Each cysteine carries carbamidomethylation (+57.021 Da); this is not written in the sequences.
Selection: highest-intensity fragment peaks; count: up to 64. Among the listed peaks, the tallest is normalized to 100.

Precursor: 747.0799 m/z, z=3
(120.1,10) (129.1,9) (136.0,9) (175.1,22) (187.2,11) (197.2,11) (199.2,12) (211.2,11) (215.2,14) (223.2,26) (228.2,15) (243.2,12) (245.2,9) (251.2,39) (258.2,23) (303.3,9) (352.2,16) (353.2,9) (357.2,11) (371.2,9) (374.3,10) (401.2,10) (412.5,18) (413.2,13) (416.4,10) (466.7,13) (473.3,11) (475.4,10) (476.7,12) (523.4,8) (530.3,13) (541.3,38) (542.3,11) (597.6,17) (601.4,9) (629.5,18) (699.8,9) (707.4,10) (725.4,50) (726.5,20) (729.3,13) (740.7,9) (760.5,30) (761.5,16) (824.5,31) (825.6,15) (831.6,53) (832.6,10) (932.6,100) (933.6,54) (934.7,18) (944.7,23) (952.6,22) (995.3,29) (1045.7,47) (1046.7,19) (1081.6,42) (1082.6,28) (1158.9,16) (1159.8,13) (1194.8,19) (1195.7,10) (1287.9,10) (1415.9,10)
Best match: HLTPFEVQELITAMVNIKR
Confidence: almost certain, 99%
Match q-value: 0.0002
Protein match: Flagellar motor switch protein FliG (fliG, P57176)
Residues: 27-45
Explained peaks:
- imm F, 120.1
- y1, 175.1
- a2, 223.2
- b2, 251.2
- y2, 303.3
- b3, 352.2
- y3, 416.4
- b8++, 476.7
- y9++, 523.4
- y4, 530.3
- b9++, 541.3
- y5, 629.5
- b6-H2O, 707.4
- b6, 725.4
- b6 isotope, 726.5
- b13++, 740.7
- y6, 760.5
- y6 isotope, 761.5
- b7, 824.5
- b7 isotope, 825.6
- y7, 831.6
- y7 isotope, 832.6
- y8, 932.6
- y8 isotope, 933.6
- y16++, 944.7
- b8, 952.6
- y17++, 995.3
- y9, 1045.7
- y9 isotope, 1046.7
- b9, 1081.6
- b9 isotope, 1082.6
- y10, 1158.9
- y10 isotope, 1159.8
- b10, 1194.8
- b10 isotope, 1195.7
- y11, 1287.9
- y12, 1415.9

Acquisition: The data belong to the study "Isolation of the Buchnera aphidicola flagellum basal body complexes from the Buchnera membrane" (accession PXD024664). Sample from Buchnera aphidicola str. APS (Acyrthosiphon pisum). Experimental condition: strain: APS (symbiont of Acyrthosiphon pisum); material: Buchnera cells isolated from pea aphids; host: Acyrthosiphon pisum line LSR1, 4th instar. The digesting enzyme was trypsin. Source instrument: Orbitrap Fusion. Low-resolution MS/MS; allow 0.5 m/z on fragment masses.